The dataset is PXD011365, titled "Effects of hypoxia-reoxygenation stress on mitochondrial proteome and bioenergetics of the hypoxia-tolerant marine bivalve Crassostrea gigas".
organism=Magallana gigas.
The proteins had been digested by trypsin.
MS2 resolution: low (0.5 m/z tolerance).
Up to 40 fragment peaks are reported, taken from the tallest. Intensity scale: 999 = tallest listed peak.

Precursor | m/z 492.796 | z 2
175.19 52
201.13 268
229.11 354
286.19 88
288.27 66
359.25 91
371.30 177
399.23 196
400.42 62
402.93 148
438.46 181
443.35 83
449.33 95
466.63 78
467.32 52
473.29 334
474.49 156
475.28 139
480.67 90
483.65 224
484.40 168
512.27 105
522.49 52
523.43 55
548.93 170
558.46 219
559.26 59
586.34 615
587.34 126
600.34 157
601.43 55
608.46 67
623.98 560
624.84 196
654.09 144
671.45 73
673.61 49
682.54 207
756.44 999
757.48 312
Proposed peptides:
* VEGLLNALR: 99%
Modifications: none | Chemical formula: C43H77N13O13 | Calculated mass: 983.5764 Da | Intensity explained: 55% | Measured neutral mass: 983.577 Da | Stretches of unproven order: none
Peak labels: y(1) 175.19 | a(2) 201.13 | b(2) 229.11 | b(3) 286.19 | y(2) 288.27 | y(3) 359.25 | b(4) 399.23 | b(4) 13C 400.42 | y(8)++ 443.35 | y(4) 473.29 | prec-H2O++ 483.65 | b(5) 512.27 | y(5) 586.34 | y(5) 13C 587.34 | b(6)-H2O 608.46 | y(7) 756.44 | y(7) 13C 757.48